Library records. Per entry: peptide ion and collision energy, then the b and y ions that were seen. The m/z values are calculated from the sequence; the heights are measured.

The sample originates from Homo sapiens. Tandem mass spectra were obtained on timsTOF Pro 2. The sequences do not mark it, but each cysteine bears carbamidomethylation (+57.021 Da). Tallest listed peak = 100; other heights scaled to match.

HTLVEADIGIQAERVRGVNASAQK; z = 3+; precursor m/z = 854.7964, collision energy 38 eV
moz=239.11; rel=100; id=b2
moz=451.27; rel=73; id=b4
moz=767.40; rel=67; id=b14^2
moz=813.96; rel=67; id=y15^2
moz=842.47; rel=8; id=y16^2
moz=936.48; rel=47; id=b9
moz=1106.10; rel=83; id=y21^2
moz=1162.64; rel=52; id=y22^2
moz=1208.64; rel=89; id=b23^2
moz=1213.16; rel=54; id=y23^2

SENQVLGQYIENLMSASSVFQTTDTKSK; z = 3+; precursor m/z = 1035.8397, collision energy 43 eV
moz=459.18; rel=70; id=b4
moz=463.29; rel=43; id=y4
moz=558.25; rel=100; id=b5
moz=578.31; rel=32; id=y5
moz=664.84; rel=49; id=y12^2
moz=671.34; rel=98; id=b6
moz=728.36; rel=49; id=b7
moz=743.87; rel=65; id=y14^2
moz=780.41; rel=19; id=y7
moz=856.42; rel=30; id=b8
moz=865.94; rel=33; id=y16^2
moz=987.48; rel=22; id=y18^2
moz=1019.48; rel=47; id=b9
moz=1055.54; rel=39; id=y9
moz=1125.55; rel=47; id=y20^2
moz=1132.56; rel=14; id=b10
moz=1154.61; rel=19; id=y10
moz=1218.09; rel=39; id=y22^2
moz=1241.64; rel=26; id=y11
moz=1274.63; rel=72; id=y23^2
moz=1324.17; rel=26; id=y24^2
moz=1328.67; rel=11; id=y12
moz=1388.20; rel=44; id=y25^2
moz=1445.22; rel=22; id=y26^2
moz=1480.20; rel=18; id=b27^2
moz=1488.73; rel=22; id=b13
moz=1509.74; rel=32; id=y27^2

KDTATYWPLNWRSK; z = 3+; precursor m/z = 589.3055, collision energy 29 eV
moz=244.13; rel=23; id=b2
moz=450.76; rel=100; id=y7^2
moz=482.23; rel=32; id=b8^2
moz=517.26; rel=25; id=b5
moz=538.77; rel=18; id=b9^2
moz=543.80; rel=29; id=y8^2
moz=576.33; rel=18; id=y4
moz=675.85; rel=21; id=y10^2
moz=680.33; rel=48; id=b6
moz=690.37; rel=26; id=y5
moz=711.37; rel=32; id=y11^2
moz=761.89; rel=33; id=y12^2
moz=803.45; rel=41; id=y6
moz=819.41; rel=22; id=y13^2
moz=866.40; rel=47; id=b7
moz=900.51; rel=52; id=y7
moz=963.46; rel=15; id=b8
moz=1076.54; rel=17; id=b9
moz=1086.58; rel=33; id=y8
moz=1249.65; rel=3; id=y9

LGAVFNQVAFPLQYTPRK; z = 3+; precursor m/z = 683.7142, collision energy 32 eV
moz=242.15; rel=36; id=b3
moz=332.69; rel=29; id=y5^2
moz=341.22; rel=42; id=b4
moz=396.72; rel=50; id=y6^2
moz=400.27; rel=26; id=y3
moz=488.29; rel=27; id=b5
moz=501.31; rel=54; id=y4
moz=501.79; rel=100; id=y8^2
moz=575.32; rel=90; id=y9^2
moz=602.33; rel=52; id=b6
moz=610.84; rel=67; id=y10^2
moz=660.38; rel=41; id=y11^2
moz=664.38; rel=54; id=y5
moz=724.41; rel=74; id=y12^2
moz=730.39; rel=44; id=b7
moz=781.43; rel=64; id=y13^2
moz=792.44; rel=58; id=y6
moz=829.46; rel=17; id=b8
moz=854.96; rel=59; id=y14^2
moz=900.49; rel=66; id=b9
moz=904.50; rel=73; id=y15^2
moz=905.52; rel=41; id=y7
moz=940.01; rel=41; id=y16^2
moz=968.53; rel=81; id=y17^2
moz=1002.57; rel=86; id=y8
moz=1047.56; rel=43; id=b10
moz=1149.64; rel=25; id=y9
moz=1220.68; rel=47; id=y10
moz=1257.70; rel=22; id=b12
moz=1319.75; rel=16; id=y11
moz=1447.81; rel=20; id=y12

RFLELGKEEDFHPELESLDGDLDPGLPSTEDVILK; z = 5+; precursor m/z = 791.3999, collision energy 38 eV
moz=417.26; rel=5; id=b3
moz=472.35; rel=18; id=y4
moz=501.28; rel=94; id=y9^2
moz=546.30; rel=11; id=b4
moz=551.80; rel=65; id=b9^2
moz=557.82; rel=68; id=y10^2
moz=587.38; rel=26; id=y5
moz=609.31; rel=44; id=b10^2
moz=634.86; rel=65; id=y12^2
moz=659.39; rel=44; id=b5
moz=716.41; rel=4; id=b6
moz=716.42; rel=28; id=y6
moz=751.38; rel=49; id=b12^2
moz=799.90; rel=48; id=b13^2
moz=817.47; rel=36; id=y7
moz=844.50; rel=46; id=b7
moz=864.42; rel=72; id=b14^2
moz=904.50; rel=24; id=y8
moz=920.97; rel=13; id=b15^2
moz=973.55; rel=22; id=b8
moz=985.49; rel=63; id=b16^2
moz=1001.55; rel=100; id=y9
moz=1029.00; rel=58; id=b17^2
moz=1114.64; rel=33; id=y10
moz=1143.06; rel=57; id=b19^2
moz=1171.66; rel=34; id=y11
moz=1178.09; rel=40; id=y22^2
moz=1217.62; rel=26; id=b10
moz=1226.62; rel=30; id=y23^2
moz=1229.08; rel=44; id=b21^2
moz=1268.71; rel=28; id=y12
moz=1343.14; rel=73; id=b23^2

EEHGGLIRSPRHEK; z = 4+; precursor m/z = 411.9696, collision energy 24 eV
moz=413.21; rel=55; id=y3
moz=490.25; rel=5; id=b9^2
moz=510.19; rel=49; id=b5
moz=596.85; rel=68; id=y10^2
moz=625.36; rel=100; id=y11^2
moz=666.37; rel=49; id=y5

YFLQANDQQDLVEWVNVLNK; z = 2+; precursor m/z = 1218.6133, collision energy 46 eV
moz=374.24; rel=66; id=y3
moz=552.28; rel=83; id=b4
moz=587.35; rel=100; id=y5
moz=686.42; rel=26; id=y6
moz=872.50; rel=82; id=y7
moz=980.45; rel=57; id=b8
moz=1001.54; rel=59; id=y8
moz=1100.61; rel=36; id=y9
moz=1223.53; rel=53; id=b10
moz=1328.72; rel=48; id=y11
moz=1336.62; rel=8; id=b11
moz=1435.69; rel=90; id=b12

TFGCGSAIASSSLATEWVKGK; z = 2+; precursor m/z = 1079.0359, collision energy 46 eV
moz=610.23; rel=32; id=b6
moz=681.27; rel=100; id=b7
moz=746.42; rel=52; id=y6
moz=794.35; rel=55; id=b8
moz=1126.48; rel=29; id=b12